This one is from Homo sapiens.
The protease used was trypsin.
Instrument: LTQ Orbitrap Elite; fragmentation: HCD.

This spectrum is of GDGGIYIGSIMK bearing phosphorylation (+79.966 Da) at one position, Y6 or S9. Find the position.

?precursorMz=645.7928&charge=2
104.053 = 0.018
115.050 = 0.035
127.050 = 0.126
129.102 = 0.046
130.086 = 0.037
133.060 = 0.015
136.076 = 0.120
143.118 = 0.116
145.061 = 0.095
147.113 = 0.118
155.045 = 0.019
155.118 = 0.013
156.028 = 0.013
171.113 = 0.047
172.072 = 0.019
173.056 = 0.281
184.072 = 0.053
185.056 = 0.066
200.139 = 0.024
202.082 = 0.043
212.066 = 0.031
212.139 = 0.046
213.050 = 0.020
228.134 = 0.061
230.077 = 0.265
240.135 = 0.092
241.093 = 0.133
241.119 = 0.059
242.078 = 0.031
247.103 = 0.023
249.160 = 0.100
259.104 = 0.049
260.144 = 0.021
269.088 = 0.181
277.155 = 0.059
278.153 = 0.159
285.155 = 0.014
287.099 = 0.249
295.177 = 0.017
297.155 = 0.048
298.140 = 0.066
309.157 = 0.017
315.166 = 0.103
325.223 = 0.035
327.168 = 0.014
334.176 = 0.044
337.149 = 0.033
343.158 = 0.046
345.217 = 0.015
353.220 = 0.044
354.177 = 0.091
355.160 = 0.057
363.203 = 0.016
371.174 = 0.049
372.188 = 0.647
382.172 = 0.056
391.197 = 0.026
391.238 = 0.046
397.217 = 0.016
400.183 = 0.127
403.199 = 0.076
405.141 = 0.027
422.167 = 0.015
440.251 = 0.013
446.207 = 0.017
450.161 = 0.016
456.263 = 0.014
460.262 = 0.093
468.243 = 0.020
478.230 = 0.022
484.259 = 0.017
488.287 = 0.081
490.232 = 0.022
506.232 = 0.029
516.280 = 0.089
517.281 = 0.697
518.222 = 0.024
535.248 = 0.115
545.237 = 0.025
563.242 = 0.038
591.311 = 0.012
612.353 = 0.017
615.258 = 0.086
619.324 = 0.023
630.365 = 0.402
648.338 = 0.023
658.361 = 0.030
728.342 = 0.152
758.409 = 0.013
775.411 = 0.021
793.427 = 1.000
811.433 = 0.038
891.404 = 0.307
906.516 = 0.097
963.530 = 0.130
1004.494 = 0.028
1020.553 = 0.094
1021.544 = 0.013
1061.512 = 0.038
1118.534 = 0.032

Site: S9. Peptide: GDGGIYIGS(+79.97)IMK. It is S9, and not Y6, that fits b6 at 563.242, y5 at 615.258 and y6 at 728.342.

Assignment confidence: high
Annotated peaks: imm. M (104.053), internal GG (115.050), y1-H2O (129.102), y1-NH3 (130.086), imm. Y (136.076), internal GI-CO (143.118), a2 (145.061), y1 (147.113), b2-H2O (155.045), internal GI (171.113), b2 (173.056), a3 (202.082), b3-H2O (212.066), internal GGI (228.134), b3 (230.077), internal IY-CO (249.160), a4 (259.104), y2-H2O (260.144), b4-H2O (269.088), internal IY (277.155), y2 (278.153), b4 (287.099), internal GIY (334.176), a5 (372.188), b5-H2O (382.172), internal GGIY (391.197), y3 (391.238), y7-H3PO4^2+ (397.217), b5 (400.183), y7^2+ (446.207), y4-H3PO4 (460.262), y5-H3PO4 (517.281), a6 (535.248), b6-H2O (545.237), b6 (563.242), y5 (615.258), y6-H3PO4 (630.365), y6 (728.342), y7-H3PO4 (793.427), y7 (891.404), y8-H3PO4 (906.516), y9-H3PO4 (963.530), y8 (1004.494), y10-H3PO4 (1020.553), y9 (1061.512), y10 (1118.534)